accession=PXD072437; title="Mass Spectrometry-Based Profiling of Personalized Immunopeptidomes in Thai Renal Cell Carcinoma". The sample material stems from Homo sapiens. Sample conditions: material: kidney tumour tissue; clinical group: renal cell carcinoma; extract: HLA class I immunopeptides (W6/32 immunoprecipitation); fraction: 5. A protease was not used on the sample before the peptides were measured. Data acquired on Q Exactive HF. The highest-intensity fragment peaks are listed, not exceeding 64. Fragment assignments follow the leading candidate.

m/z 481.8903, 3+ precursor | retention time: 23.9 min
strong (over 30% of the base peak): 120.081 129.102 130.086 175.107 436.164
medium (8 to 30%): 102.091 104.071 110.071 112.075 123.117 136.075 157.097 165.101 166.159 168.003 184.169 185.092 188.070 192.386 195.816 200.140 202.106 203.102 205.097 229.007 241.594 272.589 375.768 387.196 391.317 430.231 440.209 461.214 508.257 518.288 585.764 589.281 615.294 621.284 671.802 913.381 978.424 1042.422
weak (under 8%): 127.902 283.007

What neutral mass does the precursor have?
Computed: 1442.649 Da. Method: (m/z − 1.00728) × 3.

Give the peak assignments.
205.097 y(1) +W, 508.257 y(3) +RF, 913.381 y(6) +EM[+15.9949]E, 1042.422 y(7) +E, 585.764 y(8)^2+ +K, 621.284 y(9)^2+ +A, 671.802 y(10)^2+ +T, 203.102 b(2) +TT, 978.424 y(7)-64, 589.281 y(9)-64^2+, 185.092 b(2)-18, 175.107 a(2), 430.231 internal TAKE, 120.081 imm(F)

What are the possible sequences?
* TTAKEEM[+15.9949]ERFW	confident

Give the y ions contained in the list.
y1, y3, y6, y7, y8, y9 and y10.